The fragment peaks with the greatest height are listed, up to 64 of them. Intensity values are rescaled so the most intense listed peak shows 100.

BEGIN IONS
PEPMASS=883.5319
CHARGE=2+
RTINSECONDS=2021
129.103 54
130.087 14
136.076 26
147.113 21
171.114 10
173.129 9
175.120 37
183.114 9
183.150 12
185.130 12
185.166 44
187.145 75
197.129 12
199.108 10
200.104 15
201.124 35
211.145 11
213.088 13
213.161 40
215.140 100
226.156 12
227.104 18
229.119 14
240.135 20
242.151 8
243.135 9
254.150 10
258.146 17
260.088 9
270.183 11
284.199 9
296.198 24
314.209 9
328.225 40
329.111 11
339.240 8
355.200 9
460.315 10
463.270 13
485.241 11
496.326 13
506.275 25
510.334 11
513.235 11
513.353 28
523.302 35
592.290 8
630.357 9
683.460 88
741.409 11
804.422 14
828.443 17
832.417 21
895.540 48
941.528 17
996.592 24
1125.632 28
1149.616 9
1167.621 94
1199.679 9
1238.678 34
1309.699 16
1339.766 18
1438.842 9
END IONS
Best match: TIIVTIETPDGIPIKR
Confidence in the match: high, 99%
Modifications: none
Molecular formula: C80H140N20O24
Calculated mass: 1765.0349 Da
Precursor error: +8.1 ppm
Cleavages seen: 9 of 15
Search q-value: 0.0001
From protein: Complement C3 (C3, P12387)
Residues: 161-176
Order not shown by the fragments: T1-I2, T5-I6, P9-D10, G11-I12, P13-K15
Fragment assignments: 175.120 y1, 187.145 a2, 197.129 b2-18, 215.140 b2, 296.198 internal IVT-18, 314.209 internal IVT, 328.225 b3, 339.240 internal PIK, 496.326 y4-17, 510.334 b5-18, 513.353 y4, 683.460 y6, 895.540 y8, 996.592 y9, 1125.632 y10, 1339.766 y12, 1438.842 y13

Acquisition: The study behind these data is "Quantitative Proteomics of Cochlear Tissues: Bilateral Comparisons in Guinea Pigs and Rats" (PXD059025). The study's record names Rattus norvegicus and Cavia porcellus. Peptides were produced with trypsin as the protease. How were the spectra acquired? On Q Exactive, using HCD.